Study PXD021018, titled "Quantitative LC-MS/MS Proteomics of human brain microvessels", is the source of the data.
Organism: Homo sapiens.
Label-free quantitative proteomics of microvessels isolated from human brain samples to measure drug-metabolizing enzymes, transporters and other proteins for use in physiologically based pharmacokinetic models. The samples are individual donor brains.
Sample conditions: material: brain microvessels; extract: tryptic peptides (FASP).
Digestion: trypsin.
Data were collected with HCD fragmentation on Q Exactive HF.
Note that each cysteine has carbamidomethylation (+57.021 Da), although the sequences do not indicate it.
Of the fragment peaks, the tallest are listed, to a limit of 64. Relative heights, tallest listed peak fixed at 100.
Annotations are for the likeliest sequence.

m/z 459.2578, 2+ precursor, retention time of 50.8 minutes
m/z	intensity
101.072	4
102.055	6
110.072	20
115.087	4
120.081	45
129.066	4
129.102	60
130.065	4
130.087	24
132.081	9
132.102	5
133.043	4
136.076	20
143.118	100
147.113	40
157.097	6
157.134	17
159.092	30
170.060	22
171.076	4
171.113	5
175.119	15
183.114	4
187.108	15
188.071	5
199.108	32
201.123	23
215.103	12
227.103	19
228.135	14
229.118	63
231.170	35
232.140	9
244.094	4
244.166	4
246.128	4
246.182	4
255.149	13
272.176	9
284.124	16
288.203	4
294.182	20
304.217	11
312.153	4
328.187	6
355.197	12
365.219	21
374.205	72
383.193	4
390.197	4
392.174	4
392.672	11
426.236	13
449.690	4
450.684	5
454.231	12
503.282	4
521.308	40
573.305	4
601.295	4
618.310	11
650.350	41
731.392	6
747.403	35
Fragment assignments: 143.118 (a2), 374.205 (y7++), 129.102 (y1-H2O), 120.081 (imm F), 650.350 (y6), 147.113 (y1), 521.308 (y5), 747.403 (y7), 199.108 (int(PE-CO)), 130.087 (y1-NH3), 365.219 (y3), 294.182 (y2), 227.103 (int(PE)), 284.124 (int(PEG)), 228.135 (int(GVA)), 426.236 (a5), 454.231 (b5), 102.055 (imm E), 157.097 (int(GV)), 171.113 (b2), 383.193 (int(PEGV)), 601.295 (int(PEGVAF))
Leading candidate: GLPEGVAFK
Assignment confidence: 99%
Other possibilities: none found
Modified residues: none
Calculated mass: 916.5018 Da
Precursor mass error: -0.8 ppm
Bonds covered: 7 of 8
Stretches of unproven order: G1-L2